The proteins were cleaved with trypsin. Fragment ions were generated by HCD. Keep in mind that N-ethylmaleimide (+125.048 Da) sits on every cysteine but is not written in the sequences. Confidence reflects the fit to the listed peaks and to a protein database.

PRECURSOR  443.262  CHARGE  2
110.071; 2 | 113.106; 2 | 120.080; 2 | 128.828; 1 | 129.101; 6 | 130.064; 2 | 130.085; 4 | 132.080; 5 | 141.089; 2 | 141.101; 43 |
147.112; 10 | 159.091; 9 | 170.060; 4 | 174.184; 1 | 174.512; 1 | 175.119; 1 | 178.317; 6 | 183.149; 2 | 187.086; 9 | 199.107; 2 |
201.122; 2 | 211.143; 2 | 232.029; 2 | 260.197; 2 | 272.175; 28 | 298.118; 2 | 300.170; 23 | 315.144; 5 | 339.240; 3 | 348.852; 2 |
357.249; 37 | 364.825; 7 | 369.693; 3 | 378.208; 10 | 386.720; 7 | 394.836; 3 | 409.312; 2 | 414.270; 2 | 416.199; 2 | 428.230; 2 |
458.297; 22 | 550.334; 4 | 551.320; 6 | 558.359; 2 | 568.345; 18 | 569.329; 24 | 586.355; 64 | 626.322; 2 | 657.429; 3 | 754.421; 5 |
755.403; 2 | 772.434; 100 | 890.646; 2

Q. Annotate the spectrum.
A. y1 +K at 147.112 | y2 +L at 260.197 | y3 +P at 357.249 | y4 +T at 458.297 | y5 +Q at 586.355 | y6 +W at 772.434 | y6++ at 386.720 | b2 +IW at 300.170 | b3 +Q at 428.230 | y1-H2O at 129.101 | y1-NH3 at 130.085 | y3-H2O at 339.240 | y5-H2O at 568.345 | y5-NH3 at 569.329 | y6-H2O at 754.421 | y6-NH3 at 755.403 | y6-NH3++ at 378.208 | a2 at 272.175 | internal PL-CO at 183.149 | internal TP at 199.107 | internal PL at 211.143 | internal WQ at 315.144 | imm W at 159.091

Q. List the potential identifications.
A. IWQTPLK (99%)

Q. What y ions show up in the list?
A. y1, y2, y3, y4, y5 and y6.

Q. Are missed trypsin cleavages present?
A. No, none.

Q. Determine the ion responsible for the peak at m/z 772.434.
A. The peak at m/z 772.434 belongs to y6, i.e. the last 6 residues (WQTPLK), charge 1+.

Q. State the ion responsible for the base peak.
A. m/z 772.434 is assigned as y6, that is, the last 6 residues (WQTPLK), charge 1+.